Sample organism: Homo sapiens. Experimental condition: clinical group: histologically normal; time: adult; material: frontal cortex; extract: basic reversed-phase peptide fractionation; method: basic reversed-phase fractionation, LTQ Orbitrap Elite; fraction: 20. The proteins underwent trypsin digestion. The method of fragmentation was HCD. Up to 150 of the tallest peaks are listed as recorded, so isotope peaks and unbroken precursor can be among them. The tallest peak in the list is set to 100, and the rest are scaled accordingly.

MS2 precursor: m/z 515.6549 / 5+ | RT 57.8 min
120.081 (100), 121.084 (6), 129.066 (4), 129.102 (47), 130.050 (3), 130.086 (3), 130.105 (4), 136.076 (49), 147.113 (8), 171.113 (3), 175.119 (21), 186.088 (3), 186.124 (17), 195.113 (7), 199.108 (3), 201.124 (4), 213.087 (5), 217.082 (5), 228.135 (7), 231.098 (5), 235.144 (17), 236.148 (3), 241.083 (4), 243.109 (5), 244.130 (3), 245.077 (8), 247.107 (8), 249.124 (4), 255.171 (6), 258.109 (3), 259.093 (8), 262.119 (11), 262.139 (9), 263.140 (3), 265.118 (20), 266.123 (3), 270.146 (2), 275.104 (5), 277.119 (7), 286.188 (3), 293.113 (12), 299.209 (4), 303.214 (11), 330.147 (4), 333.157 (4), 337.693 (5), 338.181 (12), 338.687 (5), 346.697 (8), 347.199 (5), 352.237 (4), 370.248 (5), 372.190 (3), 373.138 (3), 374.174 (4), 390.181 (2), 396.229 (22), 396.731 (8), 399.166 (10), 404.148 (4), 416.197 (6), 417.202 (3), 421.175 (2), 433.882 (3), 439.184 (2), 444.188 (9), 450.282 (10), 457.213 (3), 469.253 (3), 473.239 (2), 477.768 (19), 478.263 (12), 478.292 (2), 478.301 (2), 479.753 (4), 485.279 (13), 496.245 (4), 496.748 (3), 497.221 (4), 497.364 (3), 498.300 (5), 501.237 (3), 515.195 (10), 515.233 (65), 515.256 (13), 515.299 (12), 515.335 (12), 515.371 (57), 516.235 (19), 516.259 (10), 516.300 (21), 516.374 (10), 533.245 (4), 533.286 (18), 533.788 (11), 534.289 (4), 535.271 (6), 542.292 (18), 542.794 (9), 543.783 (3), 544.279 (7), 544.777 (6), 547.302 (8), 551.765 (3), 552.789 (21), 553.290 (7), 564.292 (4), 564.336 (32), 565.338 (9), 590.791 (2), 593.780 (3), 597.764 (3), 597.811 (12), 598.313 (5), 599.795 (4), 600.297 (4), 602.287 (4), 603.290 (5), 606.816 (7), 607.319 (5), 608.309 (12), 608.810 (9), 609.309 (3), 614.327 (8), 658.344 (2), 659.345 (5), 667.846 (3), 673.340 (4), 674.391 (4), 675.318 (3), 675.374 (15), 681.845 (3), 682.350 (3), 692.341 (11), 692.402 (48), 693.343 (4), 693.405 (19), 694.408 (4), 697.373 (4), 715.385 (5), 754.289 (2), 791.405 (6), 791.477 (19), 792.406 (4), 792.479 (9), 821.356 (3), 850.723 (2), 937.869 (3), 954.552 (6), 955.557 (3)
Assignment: LGKADETKDEQFEEYVQNFKR
Chance of being right: 99%
PTMs: none; Molecular formula: C113H172N30O39; Mass error: -0.7 ppm; Backbone bonds with an ion: 17 of 20; From protein: Amphiphysin (AMPH, P49418); Location: 28-48; Protein's organism: Homo sapiens; Measured neutral mass: 2573.238 Da; Stretches of unproven order: L1-G2, T7-D9
Matched peaks:
120.08,imm(F)
136.08,imm(Y)
564.34,y4
396.23,y6^2
175.12,y1
477.77,y7^2
533.29,y8-H2O^2
542.29,y8^2
675.37,y5-NH3
485.28,b5
338.18,y5-NH3^2
597.81,y9-H2O^2
608.31,b11^2
303.21,y2
533.79,y8-H2O^2 M+1
450.28,y3
565.34,y4 M+1
542.79,y8^2 M+1
608.81,b11^2 M+1
396.73,y6^2 M+1
346.70,y5^2
614.33,b6
547.30,y4-NH3
606.82,y9^2
544.28,b10^2
535.27,b10-H2O^2
121.08,imm(F) M+1
544.78,b10^2 M+1
598.31,y9-H2O^2 M+1
370.25,b4
347.20,y5^2 M+1
607.32,y9^2 M+1
299.21,b3
534.29,y8-H2O^2 M+2
479.75,b9^2
599.80,b11-NH3^2
352.24,b4-H2O
600.30,b11-NH3^2 M+1
682.35,b12^2 M+1
373.14,int DEQ
469.25,y7-NH3^2
286.19,y2-NH3
171.11,b2
372.19,int GKAD
681.85,b12^2
609.31,b11^2 M+2
390.18,int QNF